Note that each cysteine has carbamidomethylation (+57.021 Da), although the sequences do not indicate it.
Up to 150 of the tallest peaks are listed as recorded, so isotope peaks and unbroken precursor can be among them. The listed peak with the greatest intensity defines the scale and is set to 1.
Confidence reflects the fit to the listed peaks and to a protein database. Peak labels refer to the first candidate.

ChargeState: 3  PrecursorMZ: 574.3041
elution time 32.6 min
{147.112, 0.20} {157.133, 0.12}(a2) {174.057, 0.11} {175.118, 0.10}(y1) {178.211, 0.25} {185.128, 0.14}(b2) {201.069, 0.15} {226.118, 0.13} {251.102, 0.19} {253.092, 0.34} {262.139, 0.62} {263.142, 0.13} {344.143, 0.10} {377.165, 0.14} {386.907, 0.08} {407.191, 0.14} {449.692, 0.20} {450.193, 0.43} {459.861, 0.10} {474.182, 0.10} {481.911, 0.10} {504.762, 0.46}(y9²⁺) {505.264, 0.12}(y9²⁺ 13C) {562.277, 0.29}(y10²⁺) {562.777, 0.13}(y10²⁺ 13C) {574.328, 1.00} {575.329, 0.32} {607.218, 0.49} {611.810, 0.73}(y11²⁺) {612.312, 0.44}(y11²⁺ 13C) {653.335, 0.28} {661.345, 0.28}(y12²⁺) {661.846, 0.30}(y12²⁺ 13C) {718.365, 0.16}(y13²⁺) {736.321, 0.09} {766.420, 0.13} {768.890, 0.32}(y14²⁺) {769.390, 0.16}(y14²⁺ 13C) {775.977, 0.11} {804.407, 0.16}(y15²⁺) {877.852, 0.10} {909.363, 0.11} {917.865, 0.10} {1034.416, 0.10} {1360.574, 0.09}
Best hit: LATNVVDGSATVRFDR
Estimated confidence: near certain, 99%
Alternatives: none close
Elemental formula: C73H121N23O25
Theoretical neutral mass: 1719.8904 Da
Precursor mass error: +0.0 ppm
Cleavages seen: 8 of 15
Protein: Pyruvate ferredoxin/flavodoxin oxidoreductase family protein (MSMEG_5100, A0R2G2)
Location: 204-219
Neutral mass: 1719.890 Da
Order taken from the database: G8-D15

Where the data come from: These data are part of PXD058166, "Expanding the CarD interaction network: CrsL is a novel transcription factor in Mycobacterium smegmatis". The sample comes from Mycolicibacterium smegmatis. Recorded for this sample: material: cells; genotype: wild type (untagged); time: stationary phase (24 h); medium: Middlebrook 7H9 with 0.2% glycerol and 0.05% Tween 80; extract: anti-FLAG immunoprecipitation eluate. Protease: trypsin. Acquisition: HCD on Orbitrap Fusion Lumos.